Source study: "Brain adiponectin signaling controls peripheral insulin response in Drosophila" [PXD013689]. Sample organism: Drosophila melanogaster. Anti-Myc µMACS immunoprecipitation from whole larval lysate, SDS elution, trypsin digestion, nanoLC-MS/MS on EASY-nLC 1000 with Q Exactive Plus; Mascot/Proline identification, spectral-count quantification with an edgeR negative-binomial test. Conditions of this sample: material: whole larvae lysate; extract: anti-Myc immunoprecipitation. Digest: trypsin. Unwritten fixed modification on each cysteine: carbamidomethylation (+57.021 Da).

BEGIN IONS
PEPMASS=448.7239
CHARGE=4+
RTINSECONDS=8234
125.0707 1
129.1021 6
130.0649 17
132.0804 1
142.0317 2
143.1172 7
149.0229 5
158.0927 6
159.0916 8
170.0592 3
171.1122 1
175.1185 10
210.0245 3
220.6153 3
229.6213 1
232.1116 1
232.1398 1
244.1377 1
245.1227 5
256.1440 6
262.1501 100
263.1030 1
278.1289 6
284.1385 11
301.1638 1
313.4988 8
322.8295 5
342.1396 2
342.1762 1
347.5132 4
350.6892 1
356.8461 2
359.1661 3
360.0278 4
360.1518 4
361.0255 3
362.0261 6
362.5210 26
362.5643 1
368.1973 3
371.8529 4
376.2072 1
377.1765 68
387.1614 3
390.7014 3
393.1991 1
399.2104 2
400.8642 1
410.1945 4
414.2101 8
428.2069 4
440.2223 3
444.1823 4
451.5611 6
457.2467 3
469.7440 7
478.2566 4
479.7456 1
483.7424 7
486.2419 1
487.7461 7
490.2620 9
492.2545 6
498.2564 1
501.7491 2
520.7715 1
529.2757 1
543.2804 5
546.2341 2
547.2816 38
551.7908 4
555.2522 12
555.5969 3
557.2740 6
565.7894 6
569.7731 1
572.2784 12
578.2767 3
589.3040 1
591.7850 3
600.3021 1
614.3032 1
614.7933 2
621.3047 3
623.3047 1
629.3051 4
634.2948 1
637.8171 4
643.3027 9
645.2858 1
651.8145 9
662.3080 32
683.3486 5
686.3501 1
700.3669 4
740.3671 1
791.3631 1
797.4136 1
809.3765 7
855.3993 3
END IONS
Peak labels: {"175.1185": "y1", "262.1501": "y2", "377.1765": "y3", "490.2620": "y4", "547.2816": "y5", "662.3080": "y6", "809.3765": "y7", "457.2467": "b4", "572.2784": "b5", "700.3669": "b6", "350.6892": "b6(2+)", "492.2545": "b8(2+)", "565.7894": "b9(2+)", "623.3047": "b10(2+)", "651.8145": "b11(2+)", "158.0927": "y1-NH3", "244.1377": "y2-H2O", "245.1227": "y2-NH3", "359.1661": "y3-H2O", "360.1518": "y3-NH3", "529.2757": "y5-H2O", "645.2858": "y6-NH3", "791.3631": "y7-H2O", "440.2223": "b4-NH3", "220.6153": "b4-NH3(2+)", "555.2522": "b5-NH3", "278.1289": "b5-NH3(2+)", "683.3486": "b6-NH3", "342.1762": "b6-NH3(2+)", "390.7014": "b7-NH3(2+)", "483.7424": "b8-NH3(2+)", "557.2740": "b9-NH3(2+)", "614.7933": "b10-NH3(2+)", "643.3027": "b11-NH3(2+)", "143.1172": "int GL-CO", "171.1122": "int GL", "256.1440": "int PW-CO", "263.1030": "int FD", "284.1385": "int PW", "387.1614": "int RDD", "444.1823": "int GRDD", "546.2341": "int PWFD", "159.0916": "imm W"}
Likeliest peptide: KGRDDKPWFDGLDSR, 0.99
Modified residues: none; Elemental formula: C78H118N24O25; Precursor error: -2.0 ppm; Matched intensity: 68%; Bonds covered: 10 of 14; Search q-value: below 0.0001; Order taken from the database: K1-D4, P7-W8